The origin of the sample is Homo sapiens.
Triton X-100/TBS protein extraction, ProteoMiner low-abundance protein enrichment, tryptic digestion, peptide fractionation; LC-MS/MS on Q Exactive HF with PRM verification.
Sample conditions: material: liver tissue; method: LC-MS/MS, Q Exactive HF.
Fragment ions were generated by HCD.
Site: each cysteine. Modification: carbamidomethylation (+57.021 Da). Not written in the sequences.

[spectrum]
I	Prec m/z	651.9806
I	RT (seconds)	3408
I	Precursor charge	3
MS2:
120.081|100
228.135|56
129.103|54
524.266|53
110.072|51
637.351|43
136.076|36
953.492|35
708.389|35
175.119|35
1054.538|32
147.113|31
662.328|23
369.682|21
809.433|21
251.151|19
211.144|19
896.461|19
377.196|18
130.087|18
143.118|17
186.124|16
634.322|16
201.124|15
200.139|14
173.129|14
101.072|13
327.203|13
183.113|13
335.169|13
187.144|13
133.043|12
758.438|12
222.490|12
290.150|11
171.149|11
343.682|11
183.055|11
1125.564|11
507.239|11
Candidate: INVNNNCATGSTALFMAR
P(correct): 0.99
Molecular formula: C80H132N26O27S2
Theoretical neutral mass: 1952.9197 Da
Mass error: +0.2 ppm
Protein match: Sterol carrier protein 2 (SCP2, P22307)
Protein's organism: Homo sapiens
Observed mass: 1952.920 Da
Annotation:
175.119	y(1)
377.196	y(3)
524.266	y(4)
637.351	y(5)
708.389	y(6)
809.433	y(7)
896.461	y(8)
953.492	y(9)
1054.538	y(10)
1125.564	y(11)
228.135	b(2)
327.203	b(3)
507.239	y(4)-NH3
200.139	a(2)
120.081	immonium F
133.043	immonium C(cam)